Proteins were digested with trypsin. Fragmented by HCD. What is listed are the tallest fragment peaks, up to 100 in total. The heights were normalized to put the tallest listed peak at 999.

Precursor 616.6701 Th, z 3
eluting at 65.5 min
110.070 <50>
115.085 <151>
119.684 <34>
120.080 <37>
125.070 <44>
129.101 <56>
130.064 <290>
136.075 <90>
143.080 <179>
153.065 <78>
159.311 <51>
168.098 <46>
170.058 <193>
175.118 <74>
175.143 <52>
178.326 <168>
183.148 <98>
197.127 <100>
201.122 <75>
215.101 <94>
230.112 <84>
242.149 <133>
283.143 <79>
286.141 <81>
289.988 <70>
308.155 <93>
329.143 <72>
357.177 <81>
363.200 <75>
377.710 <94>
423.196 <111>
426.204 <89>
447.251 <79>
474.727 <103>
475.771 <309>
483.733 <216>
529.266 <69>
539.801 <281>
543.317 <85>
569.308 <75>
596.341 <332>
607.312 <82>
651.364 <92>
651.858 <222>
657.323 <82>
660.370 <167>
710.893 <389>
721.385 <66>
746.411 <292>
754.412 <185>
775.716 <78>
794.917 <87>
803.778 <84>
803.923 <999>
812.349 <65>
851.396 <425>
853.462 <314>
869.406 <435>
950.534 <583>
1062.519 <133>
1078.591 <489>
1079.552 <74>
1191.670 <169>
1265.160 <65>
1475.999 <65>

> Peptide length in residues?
18 residues long.

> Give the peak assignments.
y1+ +R 175.118, y6+ 754.412, y6++ 377.710, y8+ +PV 950.534, y8++ 475.771, y10+ +GA 1078.591, y10++ 539.801, y11+ +L 1191.670, y11++ 596.341, y12++ +Q 660.370, y13++ +T 710.893, y14++ +A 746.411, y15++ +D 803.923, y16++ +V 853.462, y16+++ 569.308, b2+ +AA 143.080, b3+ +V 242.149, b4+ +D 357.177, b6+ +AT 529.266, b7+ +Q 657.323, y12-H2O++ 651.364, y12-NH3++ 651.858, y15-H2O++ 794.917, b2-H2O+ 125.070, b13-H2O++ 607.312, a2+ 115.085, PV internal 197.127, IS internal 201.122, VD internal 215.101, TQ internal 230.112, immonium H 110.070

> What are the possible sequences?
- AAVDATQLGAPVHELISR | 0.99